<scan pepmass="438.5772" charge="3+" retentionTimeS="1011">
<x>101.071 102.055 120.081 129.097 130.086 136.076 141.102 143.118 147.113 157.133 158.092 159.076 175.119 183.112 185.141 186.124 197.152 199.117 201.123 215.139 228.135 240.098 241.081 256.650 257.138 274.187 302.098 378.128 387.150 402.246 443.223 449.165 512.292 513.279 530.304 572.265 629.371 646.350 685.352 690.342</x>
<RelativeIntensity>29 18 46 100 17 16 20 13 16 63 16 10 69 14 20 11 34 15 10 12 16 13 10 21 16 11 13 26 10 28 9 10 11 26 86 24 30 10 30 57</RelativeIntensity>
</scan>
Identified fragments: 175.119 is y1; 274.187 is y2; 402.246 is y3; 530.304 is y4; 629.371 is y5; 186.124 is b1; 443.223 is b3; 572.265 is b4; 685.352 is b5; 158.092 is y1-NH3; 512.292 is y4-H2O; 513.279 is y4-NH3; 387.150 is int QEE; 101.071 is imm. Q; 102.055 is imm. E
Leading candidate: (+57.02)-KQEELVQQVR [fair]; else K(+57.02)QEELVQQVR [speculative]
The peaks do not settle the modification site.
Protein's organism: Homo sapiens

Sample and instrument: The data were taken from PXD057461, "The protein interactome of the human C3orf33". The sample under study is from Homo sapiens. Sample conditions: strain: U2OS; material: cells; genotype: stable expression of 3xFlag-tagged C3orf33; treatment: anti-Flag affinity purification; medium: DMEM high glucose with 10% FBS; extract: anti-Flag bead eluate (3xFlag peptide competition). Protein digestion was performed with trypsin. Spectra were acquired on Q Exactive.